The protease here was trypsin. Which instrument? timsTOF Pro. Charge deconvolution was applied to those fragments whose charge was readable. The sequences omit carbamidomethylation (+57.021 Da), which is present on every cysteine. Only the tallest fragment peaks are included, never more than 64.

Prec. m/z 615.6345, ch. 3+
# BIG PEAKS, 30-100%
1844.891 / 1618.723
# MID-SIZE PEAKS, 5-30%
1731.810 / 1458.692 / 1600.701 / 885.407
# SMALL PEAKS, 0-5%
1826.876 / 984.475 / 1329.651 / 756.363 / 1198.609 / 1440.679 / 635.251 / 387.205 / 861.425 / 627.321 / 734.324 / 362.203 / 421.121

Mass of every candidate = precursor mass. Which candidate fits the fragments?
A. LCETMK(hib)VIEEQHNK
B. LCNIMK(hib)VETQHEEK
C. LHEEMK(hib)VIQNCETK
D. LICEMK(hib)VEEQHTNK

(D)

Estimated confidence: 0.90
Annotation: [(362.203, "y3"), (387.205, "b3"), (421.121, "int CEM"), (627.321, "y5"), (635.251, "int CEMK(hib)"), (756.363, "y6"), (861.425, "b6"), (885.407, "y7"), (984.475, "y8"), (1198.609, "y9"), (1329.651, "y10"), (1440.679, "y11-H2O"), (1458.692, "y11"), (1600.701, "y12-H2O"), (1618.723, "y12"), (1731.810, "y13"), (1844.891, "prec")]